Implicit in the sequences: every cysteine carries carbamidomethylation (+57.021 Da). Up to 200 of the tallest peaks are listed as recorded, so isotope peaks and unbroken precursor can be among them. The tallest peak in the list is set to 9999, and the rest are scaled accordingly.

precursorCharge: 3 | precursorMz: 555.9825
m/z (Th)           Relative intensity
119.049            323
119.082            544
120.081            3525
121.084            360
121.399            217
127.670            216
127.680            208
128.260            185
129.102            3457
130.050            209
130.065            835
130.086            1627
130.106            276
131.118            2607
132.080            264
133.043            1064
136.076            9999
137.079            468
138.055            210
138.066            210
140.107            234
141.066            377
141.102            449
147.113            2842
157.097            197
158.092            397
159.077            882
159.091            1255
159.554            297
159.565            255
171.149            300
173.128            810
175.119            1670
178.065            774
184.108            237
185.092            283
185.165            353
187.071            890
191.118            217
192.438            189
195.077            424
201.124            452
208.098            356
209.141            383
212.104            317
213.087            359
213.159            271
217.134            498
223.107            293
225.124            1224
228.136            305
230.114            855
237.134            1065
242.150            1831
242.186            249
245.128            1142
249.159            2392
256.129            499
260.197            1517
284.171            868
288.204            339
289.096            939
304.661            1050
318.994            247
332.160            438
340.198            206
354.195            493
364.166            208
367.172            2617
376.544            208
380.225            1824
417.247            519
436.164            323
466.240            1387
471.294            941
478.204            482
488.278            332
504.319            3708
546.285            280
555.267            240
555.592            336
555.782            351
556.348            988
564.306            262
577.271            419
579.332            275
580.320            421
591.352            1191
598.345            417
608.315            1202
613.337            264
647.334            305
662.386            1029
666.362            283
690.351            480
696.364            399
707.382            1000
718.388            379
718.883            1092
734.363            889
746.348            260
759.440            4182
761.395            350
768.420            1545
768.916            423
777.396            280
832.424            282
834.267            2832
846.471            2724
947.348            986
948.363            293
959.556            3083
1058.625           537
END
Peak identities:
147.113: y1+ +K
260.197: y2+ +L
504.319: y4+ +PF
591.352: y5+ +S
662.386: y6+ +A
759.440: y7+ +P
380.225: y7++
846.471: y8+ +S
959.556: y9+ +L
1058.625: y10+ +V
598.345: y11++ +H
242.150: b2+ +IQ
608.315: b5+ +TQH
304.661: b5++
707.382: b6+ +V
354.195: b6++
129.102: y1-H2O+
130.086: y1-NH3+
242.186: y2-H2O+
768.420: y14-NH3++
225.124: b2-NH3+
690.351: b6-NH3+
580.320: a5+
256.129: int(SPA)
332.160: int(SPF)
367.172: int(TQH)
466.240: int(TQHV)
613.337: int(PASPFL)
120.081: imm(F)
121.084: imm(F) 13C
768.916: y14-NH3++ 13C
Ranked matches:
1) IQTQHVLSPASPFLK: 99%
Modified residues: none
Mass error: +0.4 ppm
Cleavages seen: 11 of 14
From protein: Cadherin-15 (CDH15, P55291)
Residues: 431-445
Precursor neutral mass: 1664.926 Da
Residues the ladder does not order: I1-Q2, T3-Q4, P12-F13

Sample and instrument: Sample: Homo sapiens. Sample conditions: material: cerebrospinal fluid. Digest: trypsin. For these measurements the instrument was Q Exactive. The peak lists were processed by MaxQuant, which moves fragments of known charge to their 1+ m/z.